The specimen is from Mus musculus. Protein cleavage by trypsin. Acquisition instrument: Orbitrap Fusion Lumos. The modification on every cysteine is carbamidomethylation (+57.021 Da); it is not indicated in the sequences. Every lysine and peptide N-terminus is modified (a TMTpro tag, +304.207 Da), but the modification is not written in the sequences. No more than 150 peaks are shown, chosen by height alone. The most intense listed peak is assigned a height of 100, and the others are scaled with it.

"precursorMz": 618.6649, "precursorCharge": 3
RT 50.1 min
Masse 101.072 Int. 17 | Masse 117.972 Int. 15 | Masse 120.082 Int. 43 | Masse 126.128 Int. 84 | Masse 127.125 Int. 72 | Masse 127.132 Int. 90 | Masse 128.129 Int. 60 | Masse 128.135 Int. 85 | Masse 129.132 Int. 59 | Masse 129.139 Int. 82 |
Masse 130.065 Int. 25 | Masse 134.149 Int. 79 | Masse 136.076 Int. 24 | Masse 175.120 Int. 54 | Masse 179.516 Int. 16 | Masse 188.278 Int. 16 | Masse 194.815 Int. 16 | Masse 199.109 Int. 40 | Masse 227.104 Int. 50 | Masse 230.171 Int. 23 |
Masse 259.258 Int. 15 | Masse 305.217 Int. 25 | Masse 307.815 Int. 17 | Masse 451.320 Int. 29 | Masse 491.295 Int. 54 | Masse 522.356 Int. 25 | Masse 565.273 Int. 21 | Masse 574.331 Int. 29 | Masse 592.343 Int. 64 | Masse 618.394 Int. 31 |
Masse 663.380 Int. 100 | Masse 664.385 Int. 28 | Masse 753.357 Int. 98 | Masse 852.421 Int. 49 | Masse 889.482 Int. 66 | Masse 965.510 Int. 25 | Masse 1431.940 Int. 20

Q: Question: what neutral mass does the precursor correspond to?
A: The calculation (m/z − 1.00728) × 3 returns 1852.973 Da.

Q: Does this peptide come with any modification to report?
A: None.

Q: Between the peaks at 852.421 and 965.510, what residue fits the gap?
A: That is a gap of 113.089, so it matches leucine or isoleucine (L/I) (residue mass 113.084).

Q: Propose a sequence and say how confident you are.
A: WTAPELVTSFQDR (0.99)

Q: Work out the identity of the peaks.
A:
101.072,imm Q
120.082,imm F
126.128,reporter ion
127.125,reporter ion
127.132,reporter ion
128.129,reporter ion
128.135,reporter ion
129.132,reporter ion
129.139,reporter ion
134.149,reporter ion
175.120,y1
199.109,internal-PE-CO
227.104,internal-PE
305.217,whole tag
491.295,b1
565.273,y4
574.331,b2-H2O
592.343,b2
663.380,b3
664.385,b3 13C
753.357,y6
852.421,y7
889.482,b5
965.510,y8